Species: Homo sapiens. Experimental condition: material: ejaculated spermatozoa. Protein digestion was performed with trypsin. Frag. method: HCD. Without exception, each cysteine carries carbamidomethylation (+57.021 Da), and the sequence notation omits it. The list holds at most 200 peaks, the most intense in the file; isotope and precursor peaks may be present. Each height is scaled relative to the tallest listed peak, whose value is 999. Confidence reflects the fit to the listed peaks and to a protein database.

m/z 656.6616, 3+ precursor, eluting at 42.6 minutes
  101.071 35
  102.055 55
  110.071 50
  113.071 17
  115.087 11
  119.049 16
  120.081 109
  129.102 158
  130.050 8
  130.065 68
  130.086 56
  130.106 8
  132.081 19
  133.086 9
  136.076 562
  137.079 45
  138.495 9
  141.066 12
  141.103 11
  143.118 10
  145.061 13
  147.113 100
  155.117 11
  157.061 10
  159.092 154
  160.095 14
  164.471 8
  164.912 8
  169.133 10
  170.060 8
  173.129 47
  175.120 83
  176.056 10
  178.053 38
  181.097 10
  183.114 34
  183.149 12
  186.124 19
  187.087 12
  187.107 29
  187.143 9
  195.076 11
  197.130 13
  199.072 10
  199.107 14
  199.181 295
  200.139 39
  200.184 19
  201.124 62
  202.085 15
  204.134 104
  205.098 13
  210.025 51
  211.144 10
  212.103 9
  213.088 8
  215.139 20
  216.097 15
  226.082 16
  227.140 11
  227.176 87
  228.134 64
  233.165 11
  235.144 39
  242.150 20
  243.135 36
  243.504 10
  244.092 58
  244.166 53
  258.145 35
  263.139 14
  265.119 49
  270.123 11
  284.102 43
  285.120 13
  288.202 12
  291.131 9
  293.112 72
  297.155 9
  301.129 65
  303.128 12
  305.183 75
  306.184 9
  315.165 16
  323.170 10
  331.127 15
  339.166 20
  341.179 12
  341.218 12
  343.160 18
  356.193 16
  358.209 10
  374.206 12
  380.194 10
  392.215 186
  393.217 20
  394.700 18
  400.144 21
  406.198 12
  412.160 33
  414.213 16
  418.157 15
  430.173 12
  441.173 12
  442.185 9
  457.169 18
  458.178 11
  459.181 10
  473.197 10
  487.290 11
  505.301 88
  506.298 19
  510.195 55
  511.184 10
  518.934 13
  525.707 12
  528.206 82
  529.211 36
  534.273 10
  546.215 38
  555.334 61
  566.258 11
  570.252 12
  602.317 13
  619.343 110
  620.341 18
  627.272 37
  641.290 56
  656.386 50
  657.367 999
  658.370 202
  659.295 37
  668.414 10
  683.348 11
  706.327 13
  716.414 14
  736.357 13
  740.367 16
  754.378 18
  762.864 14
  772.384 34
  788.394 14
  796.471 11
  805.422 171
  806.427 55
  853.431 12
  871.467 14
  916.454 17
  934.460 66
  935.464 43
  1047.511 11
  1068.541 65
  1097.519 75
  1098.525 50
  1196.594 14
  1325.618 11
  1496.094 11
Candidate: LISGGTDGAVYEWNLSTGK
Match probability: 99%
Explained intensity: 53%; Bond coverage: 11 of 18; Protein's organism: Homo sapiens; Neutral mass: 1966.963 Da; Residues whose order the peaks leave open: S3-A9
Annotation:
ion	m/z
imm E	102.055
y1-H2O	129.102
y1-NH3	130.086
imm Y	136.076
imm Y 13C	137.079
internal SG	145.061
y1	147.113
imm W	159.092
imm W 13C	160.095
internal IS-CO	173.129
internal IS-H2O	183.114
y2-H2O	186.124
y2-NH3	187.107
a2	199.181
internal NL-CO	200.139
a2 13C	200.184
internal IS	201.124
internal SGG	202.085
y2	204.134
internal GGT	216.097
b2	227.176
internal NL	228.134
internal VY-CO	235.144
internal DGA	244.092
internal ISG	258.145
internal VY	263.139
internal YE-CO	265.119
internal YE	293.112
internal NLS-H2O	297.155
internal WN	301.129
internal SGGT	303.128
y3	305.183
y3 13C	306.184
internal NLS	315.165
internal GGTD	331.127
internal DGAV	343.160
y4-H2O	374.206
y4	392.215
y4 13C	393.217
y7-NH3^2	394.700
internal EWN-H2O	412.160
internal WNL	414.213
internal EWN	430.173
y5-H2O	487.290
y5	505.301
y6-NH3	602.317
y6	619.343
y6 13C	620.341
b9-H2O	754.378
b9	772.384
y7-NH3	788.394
y7	805.422
y7 13C	806.427
y8-H2O	916.454
y8	934.460
y8 13C	935.464
y9	1097.519
y9 13C	1098.525
y10	1196.594